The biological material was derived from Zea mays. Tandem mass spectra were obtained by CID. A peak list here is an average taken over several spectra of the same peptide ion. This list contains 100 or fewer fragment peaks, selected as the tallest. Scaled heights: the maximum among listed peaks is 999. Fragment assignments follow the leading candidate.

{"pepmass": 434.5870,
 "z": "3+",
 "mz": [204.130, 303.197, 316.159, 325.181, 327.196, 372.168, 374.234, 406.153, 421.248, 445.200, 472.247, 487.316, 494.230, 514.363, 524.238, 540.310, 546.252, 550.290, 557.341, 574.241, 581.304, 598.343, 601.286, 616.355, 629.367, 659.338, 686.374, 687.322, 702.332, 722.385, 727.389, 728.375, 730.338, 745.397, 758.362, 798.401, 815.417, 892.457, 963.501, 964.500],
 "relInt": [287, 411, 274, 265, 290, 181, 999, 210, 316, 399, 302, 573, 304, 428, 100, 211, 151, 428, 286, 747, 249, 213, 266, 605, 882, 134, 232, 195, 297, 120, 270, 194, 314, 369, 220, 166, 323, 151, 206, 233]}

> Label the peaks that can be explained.
- 204.130: y2
- 303.197: y3
- 374.234: y4
- 487.316: y5
- 616.355: y6
- 745.397: y7
- 892.457: y8
- 963.501: y9
- 557.341: b5
- 686.374: b6
- 815.417: b7
- 598.343: y6-H2O
- 727.389: y7-H2O
- 728.375: y7-NH3
- 540.310: b5-NH3
- 798.401: b7-NH3
- 316.159: internal-PAF
- 372.168: internal-EEI
- 406.153: internal-FEE
- 445.200: internal-PAFE
- 574.241: internal-PAFEE
- 687.322: internal-PAFEEI
- 964.500: y9 isotope

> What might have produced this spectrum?
  LKPAFEEIAVGK (almost certain)

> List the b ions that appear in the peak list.
b5, b6 and b7.

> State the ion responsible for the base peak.
m/z 374.234 represents y4, namely the last 4 residues (AVGK), charge 1+.

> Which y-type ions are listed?
y2, y3, y4, y5, y6, y7, y8 and y9.